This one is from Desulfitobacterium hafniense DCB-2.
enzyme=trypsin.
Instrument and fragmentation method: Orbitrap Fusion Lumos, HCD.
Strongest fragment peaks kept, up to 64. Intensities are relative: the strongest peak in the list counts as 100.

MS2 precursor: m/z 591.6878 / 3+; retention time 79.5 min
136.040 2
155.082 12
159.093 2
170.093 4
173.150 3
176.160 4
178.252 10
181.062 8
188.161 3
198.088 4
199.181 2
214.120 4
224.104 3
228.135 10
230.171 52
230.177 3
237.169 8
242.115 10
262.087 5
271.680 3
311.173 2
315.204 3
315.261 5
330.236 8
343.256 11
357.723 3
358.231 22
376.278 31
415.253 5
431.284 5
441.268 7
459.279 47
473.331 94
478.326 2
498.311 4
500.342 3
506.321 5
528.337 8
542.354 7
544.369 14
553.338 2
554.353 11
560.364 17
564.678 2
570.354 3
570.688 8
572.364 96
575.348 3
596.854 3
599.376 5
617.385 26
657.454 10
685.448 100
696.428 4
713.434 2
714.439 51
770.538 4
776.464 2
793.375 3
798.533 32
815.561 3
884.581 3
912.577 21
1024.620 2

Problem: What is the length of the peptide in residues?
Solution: 12 residues.

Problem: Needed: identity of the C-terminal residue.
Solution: K = lysine.

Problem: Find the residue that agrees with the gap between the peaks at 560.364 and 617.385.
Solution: The distance between the peaks is 57.021, which fits the residue mass of glycine (G), 57.021.

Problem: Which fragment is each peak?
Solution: 155.082 -> internal PG, 224.104 -> internal PGS-H2O, 228.135 -> internal IN, 230.171 -> intact tag, 237.169 -> y2^2+, 242.115 -> internal PGS, 262.087 -> internal NM(ox), 271.680 -> y3-H2O^2+, 330.236 -> a1, 357.723 -> y5^2+, 358.231 -> b1, 376.278 -> y1, 431.284 -> a2, 441.268 -> b2-H2O, 459.279 -> b2, 473.331 -> y2, 542.354 -> y3-H2O, 544.369 -> a3, 554.353 -> b3-H2O, 560.364 -> y3, 570.354 -> parent-CH4SO^3+, 572.364 -> b3, 599.376 -> y4-H2O, 617.385 -> y4, 657.454 -> a4, 685.448 -> b4, 696.428 -> y5-H2O, 714.439 -> y5, 770.538 -> a5, 798.533 -> b5, 884.581 -> a6, 912.577 -> b6

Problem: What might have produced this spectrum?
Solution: (tmt)-QTLIINM(ox)PGSPK(tmt), probability 99%

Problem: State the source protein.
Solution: Molybdenum cofactor synthesis domain protein (Dhaf_1403, B8FNT4), residues 122 to 133.